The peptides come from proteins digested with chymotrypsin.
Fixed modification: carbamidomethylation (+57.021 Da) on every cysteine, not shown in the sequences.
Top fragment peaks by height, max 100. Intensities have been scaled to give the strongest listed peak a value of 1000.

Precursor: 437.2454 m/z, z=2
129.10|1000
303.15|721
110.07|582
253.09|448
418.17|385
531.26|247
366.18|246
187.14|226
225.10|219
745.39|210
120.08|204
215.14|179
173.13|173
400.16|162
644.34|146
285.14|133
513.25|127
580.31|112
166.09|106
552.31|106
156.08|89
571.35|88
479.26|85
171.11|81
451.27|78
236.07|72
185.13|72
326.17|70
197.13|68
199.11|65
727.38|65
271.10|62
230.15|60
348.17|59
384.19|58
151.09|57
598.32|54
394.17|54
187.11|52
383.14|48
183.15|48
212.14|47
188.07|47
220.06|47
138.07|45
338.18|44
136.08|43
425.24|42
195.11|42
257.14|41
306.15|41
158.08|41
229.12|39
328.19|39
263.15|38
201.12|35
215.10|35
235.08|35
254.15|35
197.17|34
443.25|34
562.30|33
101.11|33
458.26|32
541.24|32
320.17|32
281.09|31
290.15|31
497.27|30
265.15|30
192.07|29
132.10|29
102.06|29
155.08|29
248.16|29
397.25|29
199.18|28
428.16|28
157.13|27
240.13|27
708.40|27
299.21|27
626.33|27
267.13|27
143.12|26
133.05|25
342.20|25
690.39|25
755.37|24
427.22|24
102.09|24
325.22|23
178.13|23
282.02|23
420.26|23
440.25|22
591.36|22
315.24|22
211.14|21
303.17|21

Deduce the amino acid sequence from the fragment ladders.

With a charge of 2+, the precursor at m/z 437.2454 amounts to 872.476 Da as a neutral molecule.

y-ion series, C-terminus onward, starting at 19.018 (water plus a proton):
y1 166.09: +147.07 = F
y2 303.15: +137.06 = H
y3 418.17: +115.02 = D
y4 531.26: +113.09 = L/I
y5 644.34: +113.08 = L/I
y6 745.39: +101.05 = T
Delta (MH+ - last y): 128.09 = K

Reading from the N-terminal end, the b series starts at a proton (1.007):
b2 230.15: +229.14 = a gap that could be K + T
b(n) 571.35: +341.20 = an unread stretch
b(n) 708.40: +137.05 = H
Whole peptide (MH+, less water) minus the last b ion: 147.07 = F

The matched peptide reads KTIIDHF and has a calculated mass of 872.476 Da. Telling L from I takes more than these masses.

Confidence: confident, 99%
Peak labels: 303.15 y2; 110.07 immonium H; 418.17 y3; 531.26 y4; 366.18 int IDH; 745.39 y6; 120.08 immonium F; 400.16 y3-H2O; 644.34 y5; 285.14 y2-H2O; 513.25 y4-H2O; 166.09 y1; 571.35 b5; 479.26 int IIDH; 727.38 y6-H2O; 230.15 b2; 212.14 b2-H2O; 443.25 int TIID; 101.11 a1; 708.40 b6; 626.33 y5-H2O; 342.20 int IID; 690.39 b6-H2O; 325.22 b3-H2O; 315.24 a3